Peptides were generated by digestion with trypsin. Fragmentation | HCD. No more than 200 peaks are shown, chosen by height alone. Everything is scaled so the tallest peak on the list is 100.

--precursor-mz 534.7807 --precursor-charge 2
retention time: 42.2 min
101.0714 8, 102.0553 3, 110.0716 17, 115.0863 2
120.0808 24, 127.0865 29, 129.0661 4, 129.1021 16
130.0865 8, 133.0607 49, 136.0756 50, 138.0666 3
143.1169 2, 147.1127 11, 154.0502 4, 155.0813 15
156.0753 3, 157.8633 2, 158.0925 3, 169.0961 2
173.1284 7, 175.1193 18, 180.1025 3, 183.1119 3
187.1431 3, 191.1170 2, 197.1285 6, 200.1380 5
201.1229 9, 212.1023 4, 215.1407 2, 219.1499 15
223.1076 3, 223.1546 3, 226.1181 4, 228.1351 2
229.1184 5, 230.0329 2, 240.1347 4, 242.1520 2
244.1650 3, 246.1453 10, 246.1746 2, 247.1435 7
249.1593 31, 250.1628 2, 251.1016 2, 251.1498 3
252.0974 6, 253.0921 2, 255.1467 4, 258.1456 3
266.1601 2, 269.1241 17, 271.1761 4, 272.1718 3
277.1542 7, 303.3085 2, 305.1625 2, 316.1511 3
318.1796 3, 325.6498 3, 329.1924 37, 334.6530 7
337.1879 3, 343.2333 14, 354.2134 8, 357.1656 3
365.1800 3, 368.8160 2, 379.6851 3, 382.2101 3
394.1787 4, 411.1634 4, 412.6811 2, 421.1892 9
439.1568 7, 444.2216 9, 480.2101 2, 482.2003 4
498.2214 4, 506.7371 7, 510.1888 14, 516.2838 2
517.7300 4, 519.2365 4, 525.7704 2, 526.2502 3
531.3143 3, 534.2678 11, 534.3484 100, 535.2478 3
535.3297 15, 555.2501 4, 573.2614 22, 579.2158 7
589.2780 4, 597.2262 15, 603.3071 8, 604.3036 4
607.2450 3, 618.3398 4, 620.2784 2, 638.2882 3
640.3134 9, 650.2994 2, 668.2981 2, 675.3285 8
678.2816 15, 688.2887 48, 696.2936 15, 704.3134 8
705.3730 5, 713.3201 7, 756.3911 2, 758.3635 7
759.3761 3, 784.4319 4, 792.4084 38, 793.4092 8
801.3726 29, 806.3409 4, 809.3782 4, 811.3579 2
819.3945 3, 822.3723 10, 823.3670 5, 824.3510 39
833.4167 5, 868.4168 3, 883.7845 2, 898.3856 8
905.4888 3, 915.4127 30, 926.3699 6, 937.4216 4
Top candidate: YLSSSSTPVK
Confidence: near certain, 99%
Other candidates: none
Molecular formula: C47H77N11O17
Theoretical neutral mass: 1067.5499 Da
Intensity explained: 17%
Bonds covered: 7 of 9
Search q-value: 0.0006
Observed mass: 1067.547 Da
Order not fixed by the main ion series: S6-T7, P8-V9
Fragment assignments:
y1-H2O	129.1021
y1-NH3	130.0865
Imm-Y	136.0756
y1	147.1127
a2	249.1593
a2 13C	250.1628
y5²⁺	266.1601
b2	277.1542
y3	343.2333
p-H2O²⁺	525.7704
y5	531.3143
y6	618.3398
y7	705.3730
y8	792.4084
y8 13C	793.4092
y9	905.4888
Likely interfering peptide: GPNLDEDGPR/2 at m/z 535.25, with b2 155.0813, y1 175.1193, b3 269.1241, y2 272.1718, y3 329.1924, b4 382.2101, y4 444.2216, y5 573.2614, y6 688.2887, y7 801.3726, y8 915.4127